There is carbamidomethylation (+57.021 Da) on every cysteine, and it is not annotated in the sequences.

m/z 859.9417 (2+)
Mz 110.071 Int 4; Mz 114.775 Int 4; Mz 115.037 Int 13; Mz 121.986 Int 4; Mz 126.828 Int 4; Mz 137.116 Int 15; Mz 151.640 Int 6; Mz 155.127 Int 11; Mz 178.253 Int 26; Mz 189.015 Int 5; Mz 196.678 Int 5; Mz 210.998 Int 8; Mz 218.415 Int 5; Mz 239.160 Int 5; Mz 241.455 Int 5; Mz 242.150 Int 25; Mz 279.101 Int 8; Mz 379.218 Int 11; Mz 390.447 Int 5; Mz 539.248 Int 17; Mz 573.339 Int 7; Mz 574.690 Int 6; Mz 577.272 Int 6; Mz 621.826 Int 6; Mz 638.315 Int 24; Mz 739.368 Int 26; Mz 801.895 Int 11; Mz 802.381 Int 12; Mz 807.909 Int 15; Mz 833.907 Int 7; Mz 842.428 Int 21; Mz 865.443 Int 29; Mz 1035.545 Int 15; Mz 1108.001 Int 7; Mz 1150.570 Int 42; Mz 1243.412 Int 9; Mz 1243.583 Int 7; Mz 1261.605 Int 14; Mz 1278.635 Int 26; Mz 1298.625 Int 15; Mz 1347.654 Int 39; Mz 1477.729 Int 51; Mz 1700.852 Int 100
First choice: LQAQQDAVNIVCHSK[+8.0142] (confidence 0.99)
Modified residues: a heavy SILAC label on K15
Chemical formula: C65[13C]6H119N21[15N]2O24S
Calculated mass: 1717.8661 Da
Matched intensity: 45%
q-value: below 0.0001
Source protein: 26S proteasome non-ATPase regulatory subunit 4 (PSMD4, P55036)
Position in protein: 26-40
Neutral mass: 1717.869 Da
Residues the ladder does not order: L1-Q2, A3-Q4, A7-V8, N9-I10
Ion assignments:
- y1, 155.127
- y3, 379.218
- y4, 539.248
- y5, 638.315
- y7, 865.443
- y9, 1035.545
- y10, 1150.570
- y11, 1278.635
- b2, 242.150
- b13, 1477.729
- b13(2+), 739.368
- y1-H2O, 137.116
- y11-NH3, 1261.605
- imm. H, 110.071

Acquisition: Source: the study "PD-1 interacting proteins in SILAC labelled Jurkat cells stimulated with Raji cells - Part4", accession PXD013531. Sample origin: Homo sapiens. The sample: strain: Jurkat T cells with heavy-labelled Raji B cells; material: PD-1-OST affinity-purified complexes from cell lysate; extract: Strep-Tactin affinity purification. Digest: trypsin. Spectra were acquired on Orbitrap Fusion Lumos. Multiply charged fragments may be listed at their singly charged m/z, since the data were charge-deconvoluted.